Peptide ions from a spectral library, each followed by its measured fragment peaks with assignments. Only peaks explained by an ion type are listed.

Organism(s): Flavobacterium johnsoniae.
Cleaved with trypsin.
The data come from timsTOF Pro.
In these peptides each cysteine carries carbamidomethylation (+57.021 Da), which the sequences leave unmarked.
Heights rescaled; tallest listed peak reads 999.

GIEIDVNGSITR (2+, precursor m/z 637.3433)
225.123	41	internal IE-H2O
243.135	54	internal IE
300.156	277	b3
340.149	83	internal EID-H2O
358.162	85	internal EID
528.259	59	b5
533.302	353	y5
630.315	107	y6-NH3
647.346	743	y6
746.417	705	y7
844.420	122	y8-NH3
861.442	999	y8
974.526	453	y9
1085.552	53	y10-H2O
1103.565	259	y10
P(correct): 99%

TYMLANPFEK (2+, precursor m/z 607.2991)
237.124	240	a2
258.147	52	y2-H2O
265.118	168	b2
396.164	65	b3
430.212	77	internal MLAN
520.276	426	y4
556.773	24	y9++
598.301	36	parent-H2O++
634.323	210	y5
705.362	455	y6
801.417	24	y7-NH3
818.444	369	y7
949.480	999	y8
1112.533	50	y9
P(correct): 99%